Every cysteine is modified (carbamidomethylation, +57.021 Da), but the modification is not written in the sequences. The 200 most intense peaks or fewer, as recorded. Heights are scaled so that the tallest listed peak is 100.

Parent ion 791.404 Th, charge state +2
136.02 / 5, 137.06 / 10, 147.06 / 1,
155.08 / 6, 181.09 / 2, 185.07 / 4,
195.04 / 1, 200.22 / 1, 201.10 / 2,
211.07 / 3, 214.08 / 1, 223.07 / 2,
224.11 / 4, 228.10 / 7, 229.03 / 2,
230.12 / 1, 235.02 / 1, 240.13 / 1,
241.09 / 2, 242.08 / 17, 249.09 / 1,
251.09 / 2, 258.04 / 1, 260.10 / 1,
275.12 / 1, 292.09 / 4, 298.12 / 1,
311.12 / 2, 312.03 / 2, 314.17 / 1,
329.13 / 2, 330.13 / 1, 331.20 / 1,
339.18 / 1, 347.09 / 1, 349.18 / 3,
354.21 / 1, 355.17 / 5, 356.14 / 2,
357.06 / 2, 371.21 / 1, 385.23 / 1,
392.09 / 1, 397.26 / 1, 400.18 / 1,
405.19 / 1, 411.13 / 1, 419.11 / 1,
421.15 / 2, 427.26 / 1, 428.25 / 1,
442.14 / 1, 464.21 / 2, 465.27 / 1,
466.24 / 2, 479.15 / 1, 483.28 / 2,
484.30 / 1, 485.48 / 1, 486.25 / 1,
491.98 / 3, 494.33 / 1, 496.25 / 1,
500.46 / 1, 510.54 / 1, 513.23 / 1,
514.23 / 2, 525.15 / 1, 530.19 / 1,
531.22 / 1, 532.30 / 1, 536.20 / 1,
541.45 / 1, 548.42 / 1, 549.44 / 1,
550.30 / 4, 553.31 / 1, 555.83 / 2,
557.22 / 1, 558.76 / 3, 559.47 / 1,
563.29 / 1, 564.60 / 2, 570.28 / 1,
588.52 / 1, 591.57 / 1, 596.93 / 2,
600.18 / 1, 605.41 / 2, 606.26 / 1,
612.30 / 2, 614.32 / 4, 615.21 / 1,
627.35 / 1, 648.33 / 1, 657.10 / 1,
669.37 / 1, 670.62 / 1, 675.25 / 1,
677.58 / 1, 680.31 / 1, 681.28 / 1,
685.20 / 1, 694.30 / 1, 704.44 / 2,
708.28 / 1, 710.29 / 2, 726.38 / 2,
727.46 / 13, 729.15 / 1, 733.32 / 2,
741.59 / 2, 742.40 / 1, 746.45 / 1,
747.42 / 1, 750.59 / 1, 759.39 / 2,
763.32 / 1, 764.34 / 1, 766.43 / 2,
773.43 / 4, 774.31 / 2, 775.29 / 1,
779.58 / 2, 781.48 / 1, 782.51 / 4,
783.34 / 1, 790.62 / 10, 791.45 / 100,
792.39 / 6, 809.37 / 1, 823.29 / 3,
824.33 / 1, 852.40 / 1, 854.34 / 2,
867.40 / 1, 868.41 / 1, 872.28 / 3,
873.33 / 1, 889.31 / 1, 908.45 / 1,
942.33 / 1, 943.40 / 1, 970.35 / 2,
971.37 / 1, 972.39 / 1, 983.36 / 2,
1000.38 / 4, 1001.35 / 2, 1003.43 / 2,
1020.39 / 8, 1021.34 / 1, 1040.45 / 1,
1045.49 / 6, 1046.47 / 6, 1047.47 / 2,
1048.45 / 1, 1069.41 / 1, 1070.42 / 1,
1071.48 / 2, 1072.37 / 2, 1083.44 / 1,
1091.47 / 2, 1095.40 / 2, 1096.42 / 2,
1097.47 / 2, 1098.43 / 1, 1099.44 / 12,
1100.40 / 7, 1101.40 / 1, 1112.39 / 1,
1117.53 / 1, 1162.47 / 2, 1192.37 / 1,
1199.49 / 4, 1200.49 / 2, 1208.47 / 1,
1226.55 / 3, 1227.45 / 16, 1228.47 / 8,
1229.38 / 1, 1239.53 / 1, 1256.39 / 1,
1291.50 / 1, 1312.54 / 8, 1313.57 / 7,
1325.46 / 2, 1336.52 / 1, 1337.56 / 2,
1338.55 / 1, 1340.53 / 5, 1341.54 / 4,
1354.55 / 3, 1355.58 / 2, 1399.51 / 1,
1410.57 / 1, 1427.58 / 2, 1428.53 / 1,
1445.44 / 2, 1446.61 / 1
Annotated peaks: 155.08 y1 +K[+8.0142]; 242.08 y2 +S; 355.17 y3 +I; 483.28 y4 +Q; 612.30 y5 +E; 759.39 y6 +F; 1040.45 y8 +R[+10.0083]D; 1226.55 y10 +GE; 1354.55 y11 +Q; 228.10 b2 +VQ; 356.14 b3 +Q; 708.28 b6 +GER[+10.0083]; 823.29 b7 +D; 970.35 b8 +F; 1099.44 b9 +E; 1227.45 b10 +Q; 1340.53 b11 +I; 1427.58 b12 +S; 137.06 y1-H2O; 224.11 y2-H2O; 466.24 y4-NH3; 1337.56 y11-NH3; 211.07 b2-NH3; 339.18 b3-NH3; 525.15 b5-NH3; 1410.57 b12-NH3; 385.23 a4; 514.23 a5; 680.31 a6; 1071.48 a9; 782.51 prec-H2O²⁺; 824.33 b7+i; 971.37 b8+i; 1100.40 b9+i; 1228.47 b10+i; 1338.55 y11-NH3+i; 1341.54 b11+i; 1355.58 y11+i; 1428.53 b12+i
Candidate: VQQGER[+10.0083]DFEQISK[+8.0142]
Estimated probability: 0.99
Could also be: n/a
Formula: C54[13C]12H106N14[15N]6O24 | Calculated monoisotopic mass: 1580.7914 Da | Intensity explained: 28% | Bond coverage: 10 of 12 | Protein match: Sorting nexin-2 (SNX2, O60749) | Residues: 457-469

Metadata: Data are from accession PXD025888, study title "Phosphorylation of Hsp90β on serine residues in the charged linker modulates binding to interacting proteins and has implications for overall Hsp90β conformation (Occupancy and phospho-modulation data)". Source organism: Homo sapiens. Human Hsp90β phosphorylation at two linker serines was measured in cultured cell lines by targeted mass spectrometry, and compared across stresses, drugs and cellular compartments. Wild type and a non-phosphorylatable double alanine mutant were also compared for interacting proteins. For these measurements the instrument was Orbitrap Fusion. MS2 resolution: low (0.5 m/z tolerance).